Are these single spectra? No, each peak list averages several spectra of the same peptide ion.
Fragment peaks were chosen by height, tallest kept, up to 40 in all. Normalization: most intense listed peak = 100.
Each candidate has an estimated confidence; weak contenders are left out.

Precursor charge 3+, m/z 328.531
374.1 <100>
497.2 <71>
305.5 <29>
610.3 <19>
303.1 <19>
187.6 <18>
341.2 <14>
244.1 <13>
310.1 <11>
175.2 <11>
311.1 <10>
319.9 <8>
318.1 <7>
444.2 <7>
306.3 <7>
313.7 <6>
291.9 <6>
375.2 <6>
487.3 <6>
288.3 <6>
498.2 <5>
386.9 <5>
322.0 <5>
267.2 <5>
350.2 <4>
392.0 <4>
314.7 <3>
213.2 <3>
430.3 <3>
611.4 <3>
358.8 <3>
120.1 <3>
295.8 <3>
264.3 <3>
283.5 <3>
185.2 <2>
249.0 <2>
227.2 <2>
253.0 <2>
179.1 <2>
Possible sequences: {"HVIFIAQR": "near certain"}
Modifications: none | Calculated monoisotopic mass: 982.5712 Da | Backbone bonds with an ion: 5 of 7 | Protein match: Small ribosomal subunit protein eS7 (rps7, Q10101) | Residues the ladder does not order: H1-I3
Peaks accounted for:
374.1 <100> y3 or y6^2
497.2 <71> b4
305.5 <29> b5^2
610.3 <19> b5
303.1 <19> y2
187.6 <18> y3^2
341.2 <14> b6^2
244.1 <13> y4^2
310.1 <11> none
175.2 <11> y1
311.1 <10> none
319.9 <8> none
318.1 <7> none
444.2 <7> none
306.3 <7> none
313.7 <6> none
291.9 <6> none
375.2 <6> none
487.3 <6> y4
288.3 <6> none
498.2 <5> b4 13C
386.9 <5> none
322.0 <5> none
267.2 <5> none
350.2 <4> b3
392.0 <4> none
314.7 <3> none
213.2 <3> none
430.3 <3> none
611.4 <3> b5 13C
358.8 <3> none
120.1 <3> imm F
295.8 <3> none
264.3 <3> none
283.5 <3> none
185.2 <2> none
249.0 <2> none
227.2 <2> none
253.0 <2> none
179.1 <2> none

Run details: Source species: Schizosaccharomyces pombe. Tandem mass spectra were obtained by CID. Expect fragment mass errors of up to 0.5 m/z.